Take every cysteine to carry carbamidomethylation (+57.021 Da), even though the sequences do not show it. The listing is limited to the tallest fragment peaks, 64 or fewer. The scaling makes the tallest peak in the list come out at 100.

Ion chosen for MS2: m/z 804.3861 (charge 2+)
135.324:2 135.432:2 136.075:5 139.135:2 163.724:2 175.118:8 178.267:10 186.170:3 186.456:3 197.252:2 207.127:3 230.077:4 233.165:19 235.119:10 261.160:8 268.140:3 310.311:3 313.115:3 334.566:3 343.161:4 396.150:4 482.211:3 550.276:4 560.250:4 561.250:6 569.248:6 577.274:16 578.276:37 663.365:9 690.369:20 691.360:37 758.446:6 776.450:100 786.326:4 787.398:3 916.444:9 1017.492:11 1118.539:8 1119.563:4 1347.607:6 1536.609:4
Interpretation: FLNDTTLPHSCFR
Assignment confidence: secure, 99%
Mods: only the fixed ones; Elemental formula: C71H106N20O21S; Error: +0.9 ppm; Bond coverage: 6 of 12; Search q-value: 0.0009; Source protein: Unconventional myosin-Ib (Myo1b, P46735); Protein's organism: Mus musculus; Observed mass: 1606.758 Da; Residues whose order the peaks leave open: F1-L2, N3-D4, L7-H9, S10-F12
Matched peaks:
135.324 2 ?
135.432 2 ?
136.075 5 ?
139.135 2 ?
163.724 2 ?
175.118 8 y1
178.267 10 ?
186.170 3 ?
186.456 3 ?
197.252 2 ?
207.127 3 ?
230.077 4 ?
233.165 19 a2
235.119 10 ?
261.160 8 b2
268.140 3 ?
310.311 3 ?
313.115 3 ?
334.566 3 ?
343.161 4 int LND
396.150 4 ?
482.211 3 ?
550.276 4 ?
560.250 4 ?
561.250 6 ?
569.248 6 y4
577.274 16 ?
578.276 37 ?
663.365 9 ?
690.369 20 ?
691.360 37 ?
758.446 6 ?
776.450 100 ?
786.326 4 y6-NH3
787.398 3 b7-H2O
916.444 9 y7
1017.492 11 y8
1118.539 8 y9
1119.563 4 ?
1347.607 6 y11
1536.609 4 ?

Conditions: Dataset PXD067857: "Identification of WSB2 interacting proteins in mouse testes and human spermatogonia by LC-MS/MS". Species in the dataset: Homo sapiens and Mus musculus. Sample details: material: testis lysate; treatment: anti-WSB2 pull-down. Peptides were generated by digestion with trypsin. Acquired on Orbitrap Fusion Lumos. These are deconvoluted peaks, so an ion of higher charge, the precursor included, can appear at its 1+ m/z.